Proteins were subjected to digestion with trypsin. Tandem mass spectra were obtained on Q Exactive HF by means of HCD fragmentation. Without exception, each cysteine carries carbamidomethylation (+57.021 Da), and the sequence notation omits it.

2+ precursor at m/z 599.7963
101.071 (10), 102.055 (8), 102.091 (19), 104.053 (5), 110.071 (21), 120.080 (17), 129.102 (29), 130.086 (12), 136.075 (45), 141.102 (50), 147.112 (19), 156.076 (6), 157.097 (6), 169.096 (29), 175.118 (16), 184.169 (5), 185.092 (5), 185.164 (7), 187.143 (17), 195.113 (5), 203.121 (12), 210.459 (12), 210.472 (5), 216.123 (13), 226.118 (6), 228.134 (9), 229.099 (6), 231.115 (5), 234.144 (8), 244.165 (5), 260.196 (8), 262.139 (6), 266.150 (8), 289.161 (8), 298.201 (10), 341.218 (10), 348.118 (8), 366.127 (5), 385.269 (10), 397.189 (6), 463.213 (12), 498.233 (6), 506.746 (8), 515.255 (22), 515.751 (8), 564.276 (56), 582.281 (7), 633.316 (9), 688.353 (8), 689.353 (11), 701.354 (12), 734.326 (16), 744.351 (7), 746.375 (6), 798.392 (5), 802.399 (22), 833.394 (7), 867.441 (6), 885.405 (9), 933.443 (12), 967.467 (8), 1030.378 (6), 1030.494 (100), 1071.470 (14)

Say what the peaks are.
175.118 y1 +R
289.161 y3 +GG
515.255 y5 +PE
701.354 y7 +SV
802.399 y8 +T
933.443 y9 +M
1030.494 y10 +P
515.751 y10(2+)
564.276 y11(2+) +P
169.096 b2 +AP
266.150 b3 +P
397.189 b4 +M
498.233 b5 +T
506.746 y10-H2O(2+)
141.102 a2
195.113 internal PP
229.099 internal PM
102.055 imm E
104.053 imm M

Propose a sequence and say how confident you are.
APPMTSVPEGGR, 99%

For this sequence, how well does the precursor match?
Theoretical m/z = 599.7979, thus error = -2.6 ppm.

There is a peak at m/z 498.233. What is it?
mz=498.233; ion=b5; description=the first 5 residues (APPMT), charge 1+

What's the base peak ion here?
m/z 1030.494 is due to y10, that is, the last 10 residues (PMTSVPEGGR), charge 1+.